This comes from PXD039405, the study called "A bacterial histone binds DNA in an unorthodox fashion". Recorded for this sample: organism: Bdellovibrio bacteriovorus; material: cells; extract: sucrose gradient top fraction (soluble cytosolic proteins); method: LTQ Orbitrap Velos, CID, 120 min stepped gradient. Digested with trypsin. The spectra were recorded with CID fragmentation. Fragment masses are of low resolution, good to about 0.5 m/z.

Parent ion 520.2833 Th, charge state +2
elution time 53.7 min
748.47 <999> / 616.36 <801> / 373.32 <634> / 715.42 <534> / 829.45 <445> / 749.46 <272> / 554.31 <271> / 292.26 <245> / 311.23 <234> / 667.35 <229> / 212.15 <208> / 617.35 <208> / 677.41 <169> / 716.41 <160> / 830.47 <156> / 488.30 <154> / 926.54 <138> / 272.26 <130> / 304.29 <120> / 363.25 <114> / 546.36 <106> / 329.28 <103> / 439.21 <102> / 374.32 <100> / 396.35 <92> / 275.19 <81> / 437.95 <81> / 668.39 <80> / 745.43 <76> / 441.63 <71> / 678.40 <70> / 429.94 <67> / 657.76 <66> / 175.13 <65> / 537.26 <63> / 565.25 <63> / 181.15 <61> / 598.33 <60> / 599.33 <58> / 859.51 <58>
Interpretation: IPNVQDTPR 0.90
Molecular formula: C44H74N14O15; Mass error: +6.0 ppm; Matched intensity: 51%; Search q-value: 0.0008; Order not shown by the fragments: none
Ions assigned: 175.13 y1; 272.26 y2; 373.32 y3; 374.32 y3 M+1; 396.35 a4; 488.30 y4; 598.33 y5-H2O; 616.36 y5; 617.35 y5 M+1; 667.35 b6; 668.39 b6 M+1; 715.42 y6; 716.41 y6 M+1; 829.45 y7; 830.47 y7 M+1; 926.54 y8